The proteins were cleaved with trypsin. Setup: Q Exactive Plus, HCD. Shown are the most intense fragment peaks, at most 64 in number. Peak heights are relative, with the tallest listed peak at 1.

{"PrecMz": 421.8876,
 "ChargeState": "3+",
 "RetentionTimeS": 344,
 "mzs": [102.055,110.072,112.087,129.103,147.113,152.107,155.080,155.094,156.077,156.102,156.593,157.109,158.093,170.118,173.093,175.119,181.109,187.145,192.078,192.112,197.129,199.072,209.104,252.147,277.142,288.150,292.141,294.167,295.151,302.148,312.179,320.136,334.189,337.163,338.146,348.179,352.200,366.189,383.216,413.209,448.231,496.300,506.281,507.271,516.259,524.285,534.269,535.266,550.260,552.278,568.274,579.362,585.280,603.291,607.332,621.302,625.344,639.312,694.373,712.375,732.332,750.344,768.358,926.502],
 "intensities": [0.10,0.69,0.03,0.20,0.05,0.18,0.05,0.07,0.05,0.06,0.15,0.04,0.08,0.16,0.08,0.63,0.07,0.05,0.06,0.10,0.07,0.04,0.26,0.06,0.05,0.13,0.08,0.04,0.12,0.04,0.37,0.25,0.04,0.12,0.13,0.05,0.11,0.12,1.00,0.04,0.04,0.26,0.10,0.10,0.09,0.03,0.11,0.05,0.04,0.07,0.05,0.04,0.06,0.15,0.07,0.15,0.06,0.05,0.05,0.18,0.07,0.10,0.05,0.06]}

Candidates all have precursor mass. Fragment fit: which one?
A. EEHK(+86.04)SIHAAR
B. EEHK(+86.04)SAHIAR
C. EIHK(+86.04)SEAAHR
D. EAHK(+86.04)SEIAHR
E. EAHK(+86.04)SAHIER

D

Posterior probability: 0.90
Marked peaks:
- a1, 102.055
- H immonium, 110.072
- R-NH3 immonium, 112.087
- y2²⁺, 156.593
- y1-H2O, 157.109
- y1-NH3, 158.093
- a2, 173.093
- y1, 175.119
- int(AH-CO), 181.109
- y3²⁺, 192.112
- int(AH), 209.104
- y2-H2O, 294.167
- y2-NH3, 295.151
- y2, 312.179
- b3-H2O, 320.136
- b3, 338.146
- y6-NH3²⁺, 348.179
- int(HK(+86.04)), 352.200
- y3-NH3, 366.189
- y3, 383.216
- y4, 496.300
- a4, 524.285
- b4-H2O, 534.269
- b4, 552.278
- int(HK(+86.04)SE), 568.274
- y5-H2O, 607.332
- b5-H2O, 621.302
- y5, 625.344
- b5, 639.312
- y6, 712.375
- b6-H2O, 750.344
- b6, 768.358
- y7, 926.502